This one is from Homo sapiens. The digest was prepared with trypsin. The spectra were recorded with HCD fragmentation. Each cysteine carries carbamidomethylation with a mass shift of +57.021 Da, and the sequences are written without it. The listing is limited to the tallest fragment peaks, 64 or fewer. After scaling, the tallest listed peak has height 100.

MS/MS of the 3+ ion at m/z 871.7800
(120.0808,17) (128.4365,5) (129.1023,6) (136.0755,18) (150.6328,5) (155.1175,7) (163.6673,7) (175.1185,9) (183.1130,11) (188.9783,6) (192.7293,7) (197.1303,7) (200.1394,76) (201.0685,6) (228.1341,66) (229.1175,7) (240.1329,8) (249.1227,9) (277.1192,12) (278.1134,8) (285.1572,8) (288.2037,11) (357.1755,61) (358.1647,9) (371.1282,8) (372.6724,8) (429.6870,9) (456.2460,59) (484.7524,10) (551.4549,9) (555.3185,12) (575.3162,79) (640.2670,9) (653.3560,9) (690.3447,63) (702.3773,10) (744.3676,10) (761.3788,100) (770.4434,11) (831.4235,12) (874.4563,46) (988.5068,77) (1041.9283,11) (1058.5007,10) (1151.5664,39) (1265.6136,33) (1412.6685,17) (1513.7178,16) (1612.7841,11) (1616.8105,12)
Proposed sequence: NIEVVFELGVTFNYNLADGTELR
ID confidence: near certain, 99%
Close rivals: none close
Mods: none
Chemical formula: C118H181N29O38
Calculated monoisotopic mass: 2612.3122 Da
Precursor error: +2.3 ppm
Matched intensity: 81%
Bonds covered: 18 of 22
Peak annotations:
(120.0808,17)[imm F] (128.4365,5)[?] (129.1023,6)[?] (136.0755,18)[imm Y] (150.6328,5)[?] (155.1175,7)[?] (163.6673,7)[?] (175.1185,9)[y1] (183.1130,11)[?] (188.9783,6)[?] (192.7293,7)[?] (197.1303,7)[?] (200.1394,76)[a2] (201.0685,6)[?] (228.1341,66)[b2] (229.1175,7)[internal-EV] (240.1329,8)[?] (249.1227,9)[internal-TF] (277.1192,12)[internal-FE] (278.1134,8)[internal-NY] (285.1572,8)[?] (288.2037,11)[y2] (357.1755,61)[b3] (358.1647,9)[?] (371.1282,8)[?] (372.6724,8)[y7-NH3²⁺] (429.6870,9)[?] (456.2460,59)[b4] (484.7524,10)[?] (551.4549,9)[?] (555.3185,12)[b5] (575.3162,79)[y5] (640.2670,9)[?] (653.3560,9)[?] (690.3447,63)[y6] (702.3773,10)[b6] (744.3676,10)[?] (761.3788,100)[y7] (770.4434,11)[?] (831.4235,12)[b7] (874.4563,46)[y8] (988.5068,77)[y9] (1041.9283,11)[?] (1058.5007,10)[?] (1151.5664,39)[y10] (1265.6136,33)[y11] (1412.6685,17)[y12] (1513.7178,16)[y13] (1612.7841,11)[y14] (1616.8105,12)[?]